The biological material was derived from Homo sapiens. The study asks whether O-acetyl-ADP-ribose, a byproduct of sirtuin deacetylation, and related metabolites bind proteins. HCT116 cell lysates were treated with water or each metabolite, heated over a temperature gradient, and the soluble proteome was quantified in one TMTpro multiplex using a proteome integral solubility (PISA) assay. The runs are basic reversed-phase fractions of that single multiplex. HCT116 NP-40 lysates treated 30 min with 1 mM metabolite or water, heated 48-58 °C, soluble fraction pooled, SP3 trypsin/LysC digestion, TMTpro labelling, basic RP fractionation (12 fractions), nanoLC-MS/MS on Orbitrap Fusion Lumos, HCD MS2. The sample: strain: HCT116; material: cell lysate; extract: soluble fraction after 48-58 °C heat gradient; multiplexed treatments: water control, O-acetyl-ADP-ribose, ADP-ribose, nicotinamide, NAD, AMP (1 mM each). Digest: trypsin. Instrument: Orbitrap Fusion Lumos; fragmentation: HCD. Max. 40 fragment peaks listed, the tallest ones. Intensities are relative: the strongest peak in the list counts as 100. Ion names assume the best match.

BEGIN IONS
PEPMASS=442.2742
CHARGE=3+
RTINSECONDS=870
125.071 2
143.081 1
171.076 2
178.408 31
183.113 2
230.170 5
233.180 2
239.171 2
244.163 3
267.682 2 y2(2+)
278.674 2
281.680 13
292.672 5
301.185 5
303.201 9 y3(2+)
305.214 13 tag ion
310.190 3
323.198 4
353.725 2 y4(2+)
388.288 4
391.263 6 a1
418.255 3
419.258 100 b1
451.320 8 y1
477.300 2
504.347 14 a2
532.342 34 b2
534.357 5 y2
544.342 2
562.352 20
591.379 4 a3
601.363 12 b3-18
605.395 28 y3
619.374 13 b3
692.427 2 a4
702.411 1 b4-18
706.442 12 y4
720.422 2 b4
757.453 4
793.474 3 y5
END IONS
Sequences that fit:
  (tmtpro)-NLSTAT(-h2o)K(tmtpro) (90%)
Modifications: a TMTpro tag on the N-terminus, dehydration on T6 and a TMTpro tag on K7
Elemental formula: C46[13C]14H103N11[15N]4O17
Precursor error: +0.0 ppm
Explained intensity: 70%
Backbone bonds with an ion: 6 of 6
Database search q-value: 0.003
Protein: Prefoldin subunit 3 (VBP1, P61758)
Residues: 147-153
Protein's organism: Homo sapiens
Measured neutral mass: 1323.801 Da
Stretches of unproven order: none